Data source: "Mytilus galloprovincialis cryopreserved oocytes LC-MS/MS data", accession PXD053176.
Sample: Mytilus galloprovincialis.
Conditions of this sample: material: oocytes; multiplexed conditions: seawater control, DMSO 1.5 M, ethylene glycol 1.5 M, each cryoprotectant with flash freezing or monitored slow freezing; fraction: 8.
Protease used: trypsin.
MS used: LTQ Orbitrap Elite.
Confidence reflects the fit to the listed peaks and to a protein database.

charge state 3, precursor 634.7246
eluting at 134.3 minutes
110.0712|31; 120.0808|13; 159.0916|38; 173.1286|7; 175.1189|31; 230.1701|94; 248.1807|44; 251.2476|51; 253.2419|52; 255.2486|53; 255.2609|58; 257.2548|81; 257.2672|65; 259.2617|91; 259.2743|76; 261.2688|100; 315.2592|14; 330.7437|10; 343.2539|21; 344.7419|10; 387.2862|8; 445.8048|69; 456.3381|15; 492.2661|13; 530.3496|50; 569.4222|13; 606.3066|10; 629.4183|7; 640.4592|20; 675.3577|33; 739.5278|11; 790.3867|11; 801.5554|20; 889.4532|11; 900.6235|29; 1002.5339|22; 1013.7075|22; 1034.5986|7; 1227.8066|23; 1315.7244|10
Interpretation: [TMT6plex]-K[TMT6plex]TLVLVDNWSLR
Chance of being right: 99%
Close rivals: nothing close
Modifications: a TMT 6/10/11-plex tag on the N-terminus and a TMT 6/10/11-plex tag on K1 | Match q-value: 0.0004 | Measured neutral mass: 1901.152 Da
Peak labels: {"imm. W": 159.0916, "y1": 175.1189, "whole tag": 230.1701, "b2^2": 344.7419, "y5": 675.3577, "y6": 790.3867, "b3": 801.5554, "y7": 889.4532, "b4": 900.6235, "y8": 1002.5339, "b5": 1013.7075, "b7": 1227.8066, "y11": 1315.7244}